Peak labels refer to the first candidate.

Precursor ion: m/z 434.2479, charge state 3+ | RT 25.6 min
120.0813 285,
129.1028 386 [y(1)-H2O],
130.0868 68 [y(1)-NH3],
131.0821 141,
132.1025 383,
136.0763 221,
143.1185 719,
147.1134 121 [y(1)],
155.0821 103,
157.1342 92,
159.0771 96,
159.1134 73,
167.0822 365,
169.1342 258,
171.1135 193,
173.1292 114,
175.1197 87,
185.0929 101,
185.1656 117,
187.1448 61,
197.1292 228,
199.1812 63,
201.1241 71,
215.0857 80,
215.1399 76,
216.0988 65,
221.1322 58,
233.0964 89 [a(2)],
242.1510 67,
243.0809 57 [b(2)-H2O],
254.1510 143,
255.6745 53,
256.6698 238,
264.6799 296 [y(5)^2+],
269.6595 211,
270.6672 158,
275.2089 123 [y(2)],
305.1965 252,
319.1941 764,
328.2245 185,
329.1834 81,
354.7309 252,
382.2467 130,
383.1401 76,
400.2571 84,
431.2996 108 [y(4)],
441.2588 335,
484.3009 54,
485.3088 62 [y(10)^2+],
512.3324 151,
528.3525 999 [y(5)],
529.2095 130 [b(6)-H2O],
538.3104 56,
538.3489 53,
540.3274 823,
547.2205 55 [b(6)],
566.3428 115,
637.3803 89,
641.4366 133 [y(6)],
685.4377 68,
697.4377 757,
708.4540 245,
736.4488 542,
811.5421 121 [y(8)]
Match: EMASAGLIPGVKK
Certainty: 99%
Molecular formula: C57H101N15O17S
Precursor mass error: -0.1 ppm
Explained intensity: 21%
Bond coverage: 8 of 12
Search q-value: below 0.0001

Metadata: Sample details: organism: mouse cecal microbiota; treatment: 100% U-13C glucose labelling; medium: deoxygenated M9 medium with 0.3 g/L sodium thioglycolate; setting: anaerobic incubation. Digested with trypsin. Instrument used: Orbitrap Fusion Lumos. Fragmentation used: HCD.